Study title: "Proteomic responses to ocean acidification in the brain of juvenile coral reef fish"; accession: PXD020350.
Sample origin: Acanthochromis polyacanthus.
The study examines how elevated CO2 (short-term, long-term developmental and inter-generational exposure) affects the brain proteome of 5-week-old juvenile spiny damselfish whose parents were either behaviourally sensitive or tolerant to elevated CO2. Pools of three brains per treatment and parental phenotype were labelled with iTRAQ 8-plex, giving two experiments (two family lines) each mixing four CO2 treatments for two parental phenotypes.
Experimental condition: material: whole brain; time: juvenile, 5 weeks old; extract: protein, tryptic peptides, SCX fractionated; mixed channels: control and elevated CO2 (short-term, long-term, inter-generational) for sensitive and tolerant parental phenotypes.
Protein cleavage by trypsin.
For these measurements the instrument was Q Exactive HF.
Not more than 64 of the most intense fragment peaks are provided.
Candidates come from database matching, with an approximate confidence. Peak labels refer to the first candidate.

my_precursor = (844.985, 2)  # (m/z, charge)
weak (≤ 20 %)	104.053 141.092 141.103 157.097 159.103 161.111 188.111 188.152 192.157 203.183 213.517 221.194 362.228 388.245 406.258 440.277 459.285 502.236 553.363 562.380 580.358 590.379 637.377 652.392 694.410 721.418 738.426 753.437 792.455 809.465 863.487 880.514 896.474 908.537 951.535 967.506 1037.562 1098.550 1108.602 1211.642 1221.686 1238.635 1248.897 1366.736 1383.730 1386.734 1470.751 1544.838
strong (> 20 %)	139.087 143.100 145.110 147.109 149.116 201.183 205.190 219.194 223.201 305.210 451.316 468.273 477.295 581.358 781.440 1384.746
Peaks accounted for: tag ion = 305.210 | a1 = 440.277 | y1 = 451.316 | b1 = 468.273 | a2 = 553.363 | y2 = 580.358 | b2 = 581.358 | y3 = 637.377 | b3 = 652.392 | y4 = 738.426 | a4 = 753.437 | b4 = 781.440 | y5-NH3 = 792.455 | y5 = 809.465 | b5 = 880.514 | y6 = 908.537 | b6 = 951.535 | y7 = 1037.562 | y8 = 1108.602 | y9 = 1221.686 | b9 = 1238.635
Sequences that fit:
1. [iTRAQ8plex]-YLAEVATGEK[iTRAQ8plex]: very strong, 99%
PTMs: an iTRAQ 8-plex tag on the N-terminus and an iTRAQ 8-plex tag on K10
Molecular formula: C62[13C]14H125N17[15N]2O23
Monoisotopic mass: 1687.9606 Da
Intensity explained: 34%
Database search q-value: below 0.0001
Residues the ladder does not order: none